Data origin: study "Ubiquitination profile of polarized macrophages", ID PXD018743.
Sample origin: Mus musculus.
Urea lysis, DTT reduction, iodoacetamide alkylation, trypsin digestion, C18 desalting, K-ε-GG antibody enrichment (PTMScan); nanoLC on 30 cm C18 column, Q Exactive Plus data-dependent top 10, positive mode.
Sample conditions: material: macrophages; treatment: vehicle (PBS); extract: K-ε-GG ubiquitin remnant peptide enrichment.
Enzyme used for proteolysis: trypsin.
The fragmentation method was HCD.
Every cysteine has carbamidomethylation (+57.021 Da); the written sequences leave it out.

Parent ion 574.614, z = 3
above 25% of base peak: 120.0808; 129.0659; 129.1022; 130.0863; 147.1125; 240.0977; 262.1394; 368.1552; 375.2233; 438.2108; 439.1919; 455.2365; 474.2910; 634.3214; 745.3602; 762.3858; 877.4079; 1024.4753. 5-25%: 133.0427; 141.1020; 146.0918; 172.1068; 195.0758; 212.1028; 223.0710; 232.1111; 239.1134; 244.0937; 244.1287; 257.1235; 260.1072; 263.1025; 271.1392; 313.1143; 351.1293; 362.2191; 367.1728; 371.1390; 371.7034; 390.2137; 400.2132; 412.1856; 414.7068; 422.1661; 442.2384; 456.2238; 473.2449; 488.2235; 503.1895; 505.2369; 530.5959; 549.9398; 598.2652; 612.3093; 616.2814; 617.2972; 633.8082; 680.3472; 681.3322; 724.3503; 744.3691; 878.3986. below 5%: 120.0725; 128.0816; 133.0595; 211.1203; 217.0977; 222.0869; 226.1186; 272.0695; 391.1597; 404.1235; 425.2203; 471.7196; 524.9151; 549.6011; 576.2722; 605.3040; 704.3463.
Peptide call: QQQAK(+114.04)FDQCVLDK
Conf.: 0.99
Taxon: Mus musculus; Neutral mass: 1720.820 Da
Annotated peaks:
- 120.08: immonium F
- 262.14: y2
- 368.16: b3-NH3
- 1024.48: y8
- 375.22: y3
- 634.32: y5
- 877.41: y7
- 240.10: b2-NH3
- 147.11: y1
- 439.19: b4-NH3
- 129.10: y1-H2O
- 762.39: y6
- 438.21: b4-H2O
- 474.29: y4
- 745.36: y6-NH3
- 130.09: y1-NH3
- 239.11: b2-H2O
- 263.10: int. FD
- 257.12: b2
- 680.35: b5-H2O
- 681.33: b5-NH3
- 367.17: b3-H2O
- 724.35: y11-H2O++
- 232.11: int. CV-CO
- 133.04: immonium C(cam)
- 633.81: y9++
- 260.11: int. CV
- 362.22: int. K(+114.04)F-CO
- 390.21: int. K(+114.04)F
- 456.22: b4
- 244.09: int. DQ
- 744.37: y6-H2O
- 244.13: y2-H2O
- 442.24: int. QAK(+114.04)
- 617.30: y5-NH3
- 503.19: int. DQCV
- 505.24: int. K(+114.04)FD
- 414.71: b6-NH3++
- 391.16: int. FDQ
- 471.72: b7-H2O++
- 404.12: int. DQC